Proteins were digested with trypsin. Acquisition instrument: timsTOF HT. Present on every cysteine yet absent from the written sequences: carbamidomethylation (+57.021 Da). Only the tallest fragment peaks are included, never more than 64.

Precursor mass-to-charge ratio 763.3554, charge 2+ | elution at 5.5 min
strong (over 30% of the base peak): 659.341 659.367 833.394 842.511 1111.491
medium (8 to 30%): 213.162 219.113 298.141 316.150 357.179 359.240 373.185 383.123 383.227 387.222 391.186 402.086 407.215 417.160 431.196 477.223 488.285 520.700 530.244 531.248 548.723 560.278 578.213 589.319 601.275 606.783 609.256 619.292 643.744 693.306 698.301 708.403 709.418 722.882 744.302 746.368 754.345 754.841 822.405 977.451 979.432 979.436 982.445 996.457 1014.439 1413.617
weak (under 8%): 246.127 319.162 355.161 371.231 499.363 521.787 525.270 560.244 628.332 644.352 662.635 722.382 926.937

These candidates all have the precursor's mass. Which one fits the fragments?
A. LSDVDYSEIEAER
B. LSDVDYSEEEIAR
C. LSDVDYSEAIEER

Best fit: B
Matching b and y ions: 7 for A, 9 for B and 7 for C.

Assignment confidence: confident, 99%
Fragment matches:
| m/z | ion |
|---|---|
| 298.141 | b3-18 |
| 316.150 | b3 |
| 359.240 | y3 |
| 417.160 | int SDVD |
| 488.285 | y4 |
| 530.244 | b5 |
| 693.306 | b6 |
| 698.301 | y12-17^2 |
| 746.368 | y6 |
| 754.345 | parent-18^2 |
| 754.841 | parent-17^2 |
| 833.394 | y7 |
| 979.436 | y8-17 |
| 996.457 | y8 |
| 1111.491 | y9 |